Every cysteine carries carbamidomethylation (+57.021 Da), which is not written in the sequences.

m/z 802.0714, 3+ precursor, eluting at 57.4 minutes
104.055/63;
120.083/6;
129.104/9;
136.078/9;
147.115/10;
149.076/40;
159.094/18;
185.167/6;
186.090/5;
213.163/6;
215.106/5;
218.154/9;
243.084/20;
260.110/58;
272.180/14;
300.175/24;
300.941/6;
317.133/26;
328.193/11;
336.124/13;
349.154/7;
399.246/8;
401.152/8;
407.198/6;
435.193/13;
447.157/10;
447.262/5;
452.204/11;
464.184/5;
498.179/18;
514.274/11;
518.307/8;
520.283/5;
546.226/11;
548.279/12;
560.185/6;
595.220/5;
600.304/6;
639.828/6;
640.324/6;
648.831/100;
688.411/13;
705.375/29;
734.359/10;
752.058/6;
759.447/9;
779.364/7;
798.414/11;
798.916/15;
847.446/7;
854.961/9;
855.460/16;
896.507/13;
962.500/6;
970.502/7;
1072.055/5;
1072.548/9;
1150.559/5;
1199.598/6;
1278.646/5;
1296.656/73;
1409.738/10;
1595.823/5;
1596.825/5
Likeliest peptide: MQGYDTLWLPGMDHAGIATQAK (0.90)
Modifications: none
Molecular formula: C106H162N28O32S2
Calculated monoisotopic mass: 2403.1351 Da
Share of listed intensity explained: 71%
Bonds covered: 13 of 21
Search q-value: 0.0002
Observed mass: 2403.192 Da
Peak labels:
m/z 648.831: y13 2+
m/z 1296.656: y13
m/z 104.055: immonium M
m/z 260.110: b2
m/z 705.375: y14 2+
m/z 317.133: b3
m/z 300.175: int LW
m/z 243.084: b2-NH3
m/z 159.094: immonium W
m/z 855.460: y16 2+ isotope
m/z 798.916: y15 2+ isotope
m/z 272.180: int LW-CO
m/z 896.507: y9
m/z 336.124: int GYD
m/z 688.411: y7
m/z 798.414: y15 2+
m/z 1409.738: y14
m/z 147.115: y1
m/z 759.447: y8
m/z 218.154: y2
m/z 129.104: y1-H2O
m/z 854.961: y16 2+
m/z 136.078: immonium Y
m/z 401.152: int PGMD
m/z 349.154: int QGY
m/z 640.324: y13-NH3 2+
m/z 639.828: y13-H2O 2+
m/z 1199.598: y12
m/z 600.304: y12 2+
m/z 1596.825: y15 isotope
m/z 464.184: int QGYD
m/z 447.262: y4
m/z 1595.823: y15
m/z 1278.646: y13-H2O
m/z 186.090: int QG

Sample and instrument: Digestion was done with trypsin. Spectra were acquired by HCD fragmentation; the instrument was Q Exactive HF-X.